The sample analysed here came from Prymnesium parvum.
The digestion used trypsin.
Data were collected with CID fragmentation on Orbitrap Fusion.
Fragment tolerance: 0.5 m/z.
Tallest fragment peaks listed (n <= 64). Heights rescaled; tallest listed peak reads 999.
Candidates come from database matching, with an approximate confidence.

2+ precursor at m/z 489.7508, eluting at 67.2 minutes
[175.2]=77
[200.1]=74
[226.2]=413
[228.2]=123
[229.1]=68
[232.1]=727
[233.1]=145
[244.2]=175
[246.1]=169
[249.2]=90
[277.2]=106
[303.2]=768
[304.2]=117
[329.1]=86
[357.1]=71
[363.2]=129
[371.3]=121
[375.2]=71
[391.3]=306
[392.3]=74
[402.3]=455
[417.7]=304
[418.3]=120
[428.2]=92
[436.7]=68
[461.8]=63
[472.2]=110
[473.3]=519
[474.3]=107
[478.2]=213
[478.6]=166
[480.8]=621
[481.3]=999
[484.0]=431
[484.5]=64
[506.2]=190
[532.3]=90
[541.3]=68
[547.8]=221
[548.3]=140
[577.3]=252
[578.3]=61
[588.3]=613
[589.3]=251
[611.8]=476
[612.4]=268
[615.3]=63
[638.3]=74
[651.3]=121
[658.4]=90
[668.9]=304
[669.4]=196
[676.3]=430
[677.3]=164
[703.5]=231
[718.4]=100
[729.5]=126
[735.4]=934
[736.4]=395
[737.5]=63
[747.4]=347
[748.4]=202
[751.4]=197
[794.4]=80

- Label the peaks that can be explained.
  175.2 = y1; 226.2 = b3-H2O; 232.1 = y2; 244.2 = b3; 303.2 = y3; 363.2 = a4; 391.3 = b4; 392.3 = b4 13C; 402.3 = y4; 417.7 = y8^2; 473.3 = y5; 474.3 = y5 13C; 478.2 = a5; 480.8 = precursor-H2O^2; 506.2 = b5; 577.3 = b6; 578.3 = b6 13C; 588.3 = y6; 589.3 = y6 13C; 658.4 = b7-H2O; 676.3 = b7; 677.3 = b7 13C; 718.4 = y7-NH3; 729.5 = b8-H2O; 735.4 = y7; 736.4 = y7 13C; 747.4 = b8; 748.4 = b8 13C

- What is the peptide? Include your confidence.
  GSVFDAVAGR, confident, 99%

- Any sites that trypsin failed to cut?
  Missed sites: 0.

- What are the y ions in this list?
  y1, y2, y3, y4, y5, y6, y7 and y8.

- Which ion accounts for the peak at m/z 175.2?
  The ion y1 gives the peak at m/z 175.2; it corresponds to the last residue (R), charge 1+.

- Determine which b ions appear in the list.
  b3, b4, b5, b6, b7 and b8.